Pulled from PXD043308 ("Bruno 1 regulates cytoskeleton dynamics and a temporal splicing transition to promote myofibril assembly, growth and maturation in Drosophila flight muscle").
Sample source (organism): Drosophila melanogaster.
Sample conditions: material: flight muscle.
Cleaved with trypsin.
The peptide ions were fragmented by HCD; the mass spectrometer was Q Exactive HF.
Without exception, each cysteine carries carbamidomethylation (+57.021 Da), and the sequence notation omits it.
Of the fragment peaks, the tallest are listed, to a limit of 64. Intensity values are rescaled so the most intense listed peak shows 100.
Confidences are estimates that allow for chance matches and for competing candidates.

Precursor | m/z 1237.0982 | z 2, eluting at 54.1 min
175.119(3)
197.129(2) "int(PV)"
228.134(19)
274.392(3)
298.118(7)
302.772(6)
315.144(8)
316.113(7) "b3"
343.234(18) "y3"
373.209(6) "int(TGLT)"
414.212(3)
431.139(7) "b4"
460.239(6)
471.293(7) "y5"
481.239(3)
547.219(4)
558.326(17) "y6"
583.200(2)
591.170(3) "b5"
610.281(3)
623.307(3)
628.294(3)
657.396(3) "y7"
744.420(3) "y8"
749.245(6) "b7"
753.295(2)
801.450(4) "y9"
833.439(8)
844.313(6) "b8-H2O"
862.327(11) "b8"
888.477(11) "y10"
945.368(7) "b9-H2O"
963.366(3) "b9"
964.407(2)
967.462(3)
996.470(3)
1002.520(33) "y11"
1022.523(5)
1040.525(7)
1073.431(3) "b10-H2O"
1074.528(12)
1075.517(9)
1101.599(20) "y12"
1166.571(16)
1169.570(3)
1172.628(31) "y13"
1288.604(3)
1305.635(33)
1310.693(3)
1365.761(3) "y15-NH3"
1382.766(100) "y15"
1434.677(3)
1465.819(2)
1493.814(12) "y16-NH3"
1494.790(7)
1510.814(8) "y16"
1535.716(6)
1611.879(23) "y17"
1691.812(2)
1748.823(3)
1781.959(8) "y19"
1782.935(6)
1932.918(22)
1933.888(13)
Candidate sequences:
1. DAEDCTGLTQPIAVNSGSVSGAPVK [firm]
Mods: only the fixed ones | Precursor error: +0.7 ppm | Intensity explained: 59% | Bonds covered: 18 of 24 | Taxon: Drosophila melanogaster | Measured neutral mass: 2472.182 Da | Residues whose order the peaks leave open: D1-E3, P11-I12, G21-A22, P23-K25